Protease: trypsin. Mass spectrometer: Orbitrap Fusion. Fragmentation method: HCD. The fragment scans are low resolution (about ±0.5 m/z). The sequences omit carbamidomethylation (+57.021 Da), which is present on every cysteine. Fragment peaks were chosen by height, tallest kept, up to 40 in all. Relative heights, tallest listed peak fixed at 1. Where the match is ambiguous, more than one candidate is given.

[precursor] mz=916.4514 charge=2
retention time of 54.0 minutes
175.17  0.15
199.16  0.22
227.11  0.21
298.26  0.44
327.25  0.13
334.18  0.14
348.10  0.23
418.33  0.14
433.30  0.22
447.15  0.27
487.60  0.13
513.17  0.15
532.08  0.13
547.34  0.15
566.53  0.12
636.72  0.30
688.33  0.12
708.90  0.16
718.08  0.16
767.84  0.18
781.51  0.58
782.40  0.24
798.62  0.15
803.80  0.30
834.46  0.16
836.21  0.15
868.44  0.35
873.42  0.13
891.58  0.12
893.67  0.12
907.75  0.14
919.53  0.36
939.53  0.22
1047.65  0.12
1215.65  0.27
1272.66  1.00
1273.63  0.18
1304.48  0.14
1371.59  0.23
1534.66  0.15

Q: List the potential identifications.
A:
1. ILAYVGFEASPHEGADR - high, 99%

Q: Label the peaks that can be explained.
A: y1 (175.17) | a2 (199.16) | b2 (227.11) | b3 (298.26) | y4 (418.33) | a4 (433.30) | y5 (547.34) | y12²⁺ (636.72) | y14²⁺ (767.84) | y7 (781.51) | y7 13C (782.40) | y15²⁺ (803.80) | y8 (868.44) | b8 (893.67) | precursor-H2O²⁺ (907.75) | y9 (939.53) | y11 (1215.65) | y12 (1272.66) | y12 13C (1273.63) | y13 (1371.59) | y14 (1534.66)

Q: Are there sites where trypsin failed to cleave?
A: Missed sites: 0.